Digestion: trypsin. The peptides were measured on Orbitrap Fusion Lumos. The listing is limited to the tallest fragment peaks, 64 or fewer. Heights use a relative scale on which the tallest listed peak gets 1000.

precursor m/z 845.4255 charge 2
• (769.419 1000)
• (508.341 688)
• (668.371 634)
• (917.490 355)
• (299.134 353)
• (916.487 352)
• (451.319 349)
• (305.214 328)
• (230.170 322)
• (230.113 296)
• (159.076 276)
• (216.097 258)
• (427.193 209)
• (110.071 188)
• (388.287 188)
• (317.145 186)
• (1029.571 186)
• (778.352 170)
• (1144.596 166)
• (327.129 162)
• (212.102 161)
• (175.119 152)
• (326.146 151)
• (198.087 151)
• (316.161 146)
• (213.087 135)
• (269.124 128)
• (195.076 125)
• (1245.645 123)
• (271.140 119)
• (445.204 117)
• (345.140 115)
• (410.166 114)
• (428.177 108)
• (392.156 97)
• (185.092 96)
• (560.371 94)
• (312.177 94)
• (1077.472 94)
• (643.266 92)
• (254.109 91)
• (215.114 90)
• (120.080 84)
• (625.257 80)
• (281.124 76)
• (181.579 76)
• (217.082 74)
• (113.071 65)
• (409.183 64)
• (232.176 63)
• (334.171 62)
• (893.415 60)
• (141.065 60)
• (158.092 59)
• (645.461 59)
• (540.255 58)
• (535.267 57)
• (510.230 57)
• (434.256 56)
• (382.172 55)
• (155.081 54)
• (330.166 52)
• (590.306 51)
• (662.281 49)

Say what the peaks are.
- 451.32: y1 +K(+304.21)
- 508.34: y2 +G
- 668.37: y3 +C(+57.02)
- 769.42: y4 +T
- 916.49: y5 +F
- 1029.57: y6 +L
- 1144.60: y7 +D
- 1245.65: y8 +T
- 159.08: b2 +TG
- 216.10: b3 +G
- 317.15: b4 +T
- 445.20: b5 +Q
- 141.07: b2-H2O
- 198.09: b3-H2O
- 299.13: b4-H2O
- 427.19: b5-H2O
- 428.18: b5-NH3
- 643.27: b7-H2O
- 212.10: internal TQ-H2O
- 217.08: internal TD
- 230.11: internal TQ
- 327.13: internal QTD-H2O
- 330.17: internal TDL
- 345.14: internal QTD
- 120.08: F immonium
- 305.21: intact tag
- 917.49: y5 M+1

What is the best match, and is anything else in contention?
TGGTQTDLFTC(+57.02)GK(+304.21)
Chance of being right: 99%
Other possibilities: none

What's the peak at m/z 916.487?
Identity of m/z 916.487: y5 - the last 5 residues (FTCGK), charge 1+.

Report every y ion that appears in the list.
y1, y2, y3, y4, y5, y6, y7 and y8.